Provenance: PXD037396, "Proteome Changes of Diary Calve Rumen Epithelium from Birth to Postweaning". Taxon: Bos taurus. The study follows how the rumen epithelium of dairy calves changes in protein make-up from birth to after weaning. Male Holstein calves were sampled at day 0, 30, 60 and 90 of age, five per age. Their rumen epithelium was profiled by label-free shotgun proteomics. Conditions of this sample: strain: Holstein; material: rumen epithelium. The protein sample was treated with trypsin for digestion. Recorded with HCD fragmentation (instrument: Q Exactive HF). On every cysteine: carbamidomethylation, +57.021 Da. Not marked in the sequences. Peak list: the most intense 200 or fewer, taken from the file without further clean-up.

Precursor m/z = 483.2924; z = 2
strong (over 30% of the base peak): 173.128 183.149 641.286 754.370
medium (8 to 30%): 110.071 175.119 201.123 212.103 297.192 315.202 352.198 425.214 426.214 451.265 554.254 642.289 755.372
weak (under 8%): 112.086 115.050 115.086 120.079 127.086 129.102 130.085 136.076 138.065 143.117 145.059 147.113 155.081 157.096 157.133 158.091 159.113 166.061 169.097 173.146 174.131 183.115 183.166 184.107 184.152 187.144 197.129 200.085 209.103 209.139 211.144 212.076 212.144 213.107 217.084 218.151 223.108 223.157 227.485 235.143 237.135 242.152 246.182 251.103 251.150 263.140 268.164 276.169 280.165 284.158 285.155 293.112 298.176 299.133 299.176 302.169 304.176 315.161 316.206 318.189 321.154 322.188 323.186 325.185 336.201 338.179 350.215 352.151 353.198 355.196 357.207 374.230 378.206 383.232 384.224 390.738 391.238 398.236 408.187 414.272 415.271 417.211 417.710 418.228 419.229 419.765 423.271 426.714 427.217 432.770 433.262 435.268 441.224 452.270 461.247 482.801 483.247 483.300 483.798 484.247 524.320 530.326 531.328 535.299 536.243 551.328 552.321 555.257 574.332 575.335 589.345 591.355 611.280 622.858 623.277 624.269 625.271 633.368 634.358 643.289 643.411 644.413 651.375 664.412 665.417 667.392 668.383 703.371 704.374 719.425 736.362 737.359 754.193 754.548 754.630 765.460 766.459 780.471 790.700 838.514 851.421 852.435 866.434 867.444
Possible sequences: {"TVTLHVPAK": "near certain, 99%"}
Modifications: none; Molecular formula: C44H76N12O12; Calculated monoisotopic mass: 964.5706 Da; Error: -0.3 ppm; Share of listed intensity explained: 19%; Cleavages seen: 8 of 8; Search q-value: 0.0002; Source protein: Desmocollin 2 (DSC2, A0A3Q1M6K2); Position in protein: 34-42; Residues whose order the peaks leave open: none
Annotated peaks: 147.113: y1 +K, 218.151: y2 +A, 315.202: y3 +P, 414.272: y4 +V, 551.328: y5 +H, 276.169: y5^2, 664.412: y6 +L, 765.460: y7 +T, 383.232: y7^2, 432.770: y8^2 +V, 201.123: b2 +TV, 302.169: b3 +T, 552.321: b5 +LH, 651.375: b6 +V, 129.102: y1-H2O, 130.085: y1-NH3, 297.192: y3-H2O, 298.176: y3-NH3, 374.230: y7-H2O^2, 183.115: b2-H2O, 284.158: b3-H2O, 633.368: b6-H2O, 173.128: a2, 524.320: a5, 110.071: Imm-H, 174.131: a2 iso1, 316.206: y3 iso1, 665.417: y6 iso1, 766.459: y7 iso1
Probably mixed in: GGPLSESYR, 2+, precursor 483.24. Ions: 115.050: b2, 175.119: y1, 212.103: b3, 325.185: b4, 425.214: y3, 554.254: y4, 641.286: y5, 754.370: y6, 851.421: y7